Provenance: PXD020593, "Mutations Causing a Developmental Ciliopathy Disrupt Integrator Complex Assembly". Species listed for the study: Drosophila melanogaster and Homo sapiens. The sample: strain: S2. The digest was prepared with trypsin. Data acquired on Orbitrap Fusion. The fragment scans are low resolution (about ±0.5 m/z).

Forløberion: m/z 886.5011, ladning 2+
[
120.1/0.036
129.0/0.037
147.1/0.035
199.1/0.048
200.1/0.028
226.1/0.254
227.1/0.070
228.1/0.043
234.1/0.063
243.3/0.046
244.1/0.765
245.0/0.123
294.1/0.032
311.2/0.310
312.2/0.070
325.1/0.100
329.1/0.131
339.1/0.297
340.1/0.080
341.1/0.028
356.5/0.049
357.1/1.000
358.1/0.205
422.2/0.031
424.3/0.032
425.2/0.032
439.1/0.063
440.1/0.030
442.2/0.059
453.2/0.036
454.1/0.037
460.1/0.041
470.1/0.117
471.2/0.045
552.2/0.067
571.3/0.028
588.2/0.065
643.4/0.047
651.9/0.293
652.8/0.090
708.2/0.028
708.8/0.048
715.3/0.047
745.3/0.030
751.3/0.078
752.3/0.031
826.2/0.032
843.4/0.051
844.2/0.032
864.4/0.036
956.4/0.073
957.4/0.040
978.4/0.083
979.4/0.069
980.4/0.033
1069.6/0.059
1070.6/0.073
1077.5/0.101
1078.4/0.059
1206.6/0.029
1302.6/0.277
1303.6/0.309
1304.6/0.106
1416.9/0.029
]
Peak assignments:
147.1,y_1 +K
234.1,y_2 +S
460.1,y_4 +LL
588.2,y_5 +Q
751.3,y_6 +Y
864.4,y_7 +L
978.4,y_8 +N
1077.5,y_9 +V
1302.6,y_11 +PQ
651.9,y_11++
244.1,b_2 +EN
357.1,b_3 +I
470.1,b_4 +I
129.0,y_1-H2O
571.3,y_5-NH3
226.1,b_2-H2O
339.1,b_3-H2O
453.2,b_4-NH3
329.1,a_3
358.1,b_3 13C
471.2,b_4 13C
752.3,y_6 13C
1078.4,y_9 13C
Putative IDs:
- ENIIPQVNLYQLLSK	secure
Modified residues: none | Precursor mass error: -0.2 ppm | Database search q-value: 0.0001 | Observed mass: 1770.988 Da | Residues whose order the peaks leave open: E1-N2, P5-Q6